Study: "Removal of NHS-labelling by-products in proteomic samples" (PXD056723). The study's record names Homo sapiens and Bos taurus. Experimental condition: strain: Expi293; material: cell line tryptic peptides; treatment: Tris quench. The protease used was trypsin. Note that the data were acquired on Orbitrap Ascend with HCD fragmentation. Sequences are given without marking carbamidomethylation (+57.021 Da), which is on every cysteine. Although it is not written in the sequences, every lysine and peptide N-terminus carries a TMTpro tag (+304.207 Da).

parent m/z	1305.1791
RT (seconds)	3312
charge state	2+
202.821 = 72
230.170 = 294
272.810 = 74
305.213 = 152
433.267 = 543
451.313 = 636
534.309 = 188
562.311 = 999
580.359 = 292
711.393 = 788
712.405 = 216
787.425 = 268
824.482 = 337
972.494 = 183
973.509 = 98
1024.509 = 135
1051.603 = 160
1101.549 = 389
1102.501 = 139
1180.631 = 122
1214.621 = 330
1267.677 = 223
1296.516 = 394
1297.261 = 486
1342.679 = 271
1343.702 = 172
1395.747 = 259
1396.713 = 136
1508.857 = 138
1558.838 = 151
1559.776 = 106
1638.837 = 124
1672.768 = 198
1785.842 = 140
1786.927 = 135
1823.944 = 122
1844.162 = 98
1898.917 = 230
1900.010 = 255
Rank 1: QEPQGQEIQSENLIMEK
Match probability: 0.50
Could also be: QEPQGQEIQSENIIMEK 0.50
The sequence fits with Ile and with Leu.
Precursor neutral mass: 2608.344 Da
Fragment matches, assuming the first: intact tag 305.213; b1 433.267; y1 451.313; a2 534.309; b2 562.311; y2 580.359; y3 711.393; b4 787.425; y4 824.482; b6 972.494; y15++ 1024.509; y6 1051.603; b7 1101.549; y7 1180.631; b8 1214.621; y8 1267.677; b9 1342.679; y9 1395.747; y10 1508.857; b12 1672.768; b13 1785.842